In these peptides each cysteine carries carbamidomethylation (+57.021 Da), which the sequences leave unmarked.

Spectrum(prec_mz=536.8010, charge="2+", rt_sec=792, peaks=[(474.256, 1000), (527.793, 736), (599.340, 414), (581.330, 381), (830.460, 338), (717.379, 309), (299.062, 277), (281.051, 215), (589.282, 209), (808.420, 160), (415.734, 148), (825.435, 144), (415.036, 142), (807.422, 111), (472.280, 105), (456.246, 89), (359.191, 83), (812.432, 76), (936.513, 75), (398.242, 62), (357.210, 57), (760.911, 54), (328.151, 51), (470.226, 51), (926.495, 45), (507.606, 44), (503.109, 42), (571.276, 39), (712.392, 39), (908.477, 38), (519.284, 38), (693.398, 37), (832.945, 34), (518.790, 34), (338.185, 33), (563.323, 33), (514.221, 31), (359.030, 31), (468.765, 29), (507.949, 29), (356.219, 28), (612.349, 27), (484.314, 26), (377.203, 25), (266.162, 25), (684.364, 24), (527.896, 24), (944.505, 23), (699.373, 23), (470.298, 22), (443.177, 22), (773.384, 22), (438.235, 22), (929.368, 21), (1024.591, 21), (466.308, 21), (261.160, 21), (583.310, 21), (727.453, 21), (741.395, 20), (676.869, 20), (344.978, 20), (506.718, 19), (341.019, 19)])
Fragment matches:
int. PET	328.15
b3	356.22
y6²⁺	359.19
y3	377.20
y7²⁺	415.73
int. DPET	443.18
y4-H2O	456.25
b4-H2O	466.31
int. KDPE	470.23
int. LLKD	470.30
y8²⁺	472.28
y4	474.26
b4	484.31
p-H2O²⁺	527.79
y5-H2O	571.28
b5-H2O	581.33
y5	589.28
b5	599.34
y6-H2O	699.37
y6	717.38
b7-H2O	807.42
b7	825.44
y7	830.46
b8-H2O	908.48
Call: ELLKDPETK (0.90)
PTMs: none
Molecular formula: C47H81N11O17
Precursor error: +5.8 ppm
Share of listed intensity explained: 69%
Bonds covered: 7 of 8
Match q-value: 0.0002
Organism: Myxococcus xanthus
Neutral mass: 1071.587 Da
Specificity: one end was not made by the enzyme

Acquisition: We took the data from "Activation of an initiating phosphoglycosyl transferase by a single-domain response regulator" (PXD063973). The biological source of the sample is Myxococcus xanthus DK 1622. Sample details: strain: DK1622 background; material: cells. Proteins were subjected to digestion with trypsin. Run on Orbitrap Exploris 480, fragmented with HCD.